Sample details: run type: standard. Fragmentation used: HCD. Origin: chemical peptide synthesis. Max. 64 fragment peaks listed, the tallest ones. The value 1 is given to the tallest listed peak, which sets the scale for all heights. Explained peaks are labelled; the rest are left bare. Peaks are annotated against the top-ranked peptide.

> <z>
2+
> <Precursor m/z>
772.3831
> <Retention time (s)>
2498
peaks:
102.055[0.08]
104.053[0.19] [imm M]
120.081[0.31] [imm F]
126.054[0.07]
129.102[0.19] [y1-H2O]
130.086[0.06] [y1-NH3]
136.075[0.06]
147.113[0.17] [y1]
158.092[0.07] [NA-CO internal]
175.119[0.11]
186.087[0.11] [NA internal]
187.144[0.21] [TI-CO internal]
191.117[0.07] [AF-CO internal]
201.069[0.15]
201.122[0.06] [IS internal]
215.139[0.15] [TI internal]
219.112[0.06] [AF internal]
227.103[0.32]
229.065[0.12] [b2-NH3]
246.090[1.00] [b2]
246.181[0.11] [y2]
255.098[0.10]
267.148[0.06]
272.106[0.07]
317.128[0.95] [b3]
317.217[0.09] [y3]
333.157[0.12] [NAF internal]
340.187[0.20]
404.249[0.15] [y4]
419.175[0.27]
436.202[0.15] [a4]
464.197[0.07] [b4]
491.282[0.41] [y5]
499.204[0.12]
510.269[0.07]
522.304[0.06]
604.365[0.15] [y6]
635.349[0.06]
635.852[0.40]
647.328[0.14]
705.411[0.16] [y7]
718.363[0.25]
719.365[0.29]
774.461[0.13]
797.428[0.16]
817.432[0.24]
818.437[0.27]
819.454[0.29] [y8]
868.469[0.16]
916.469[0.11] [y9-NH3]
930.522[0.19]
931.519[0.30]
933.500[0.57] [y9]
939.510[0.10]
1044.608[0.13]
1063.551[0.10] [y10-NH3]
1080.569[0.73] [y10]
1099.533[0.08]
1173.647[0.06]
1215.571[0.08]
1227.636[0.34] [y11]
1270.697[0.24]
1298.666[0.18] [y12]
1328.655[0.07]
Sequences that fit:
1. MNAFFNNTISSAVK [confident, 99%]
Precursor error: +1.0 ppm | Matched intensity: 59% | Measured neutral mass: 1542.752 Da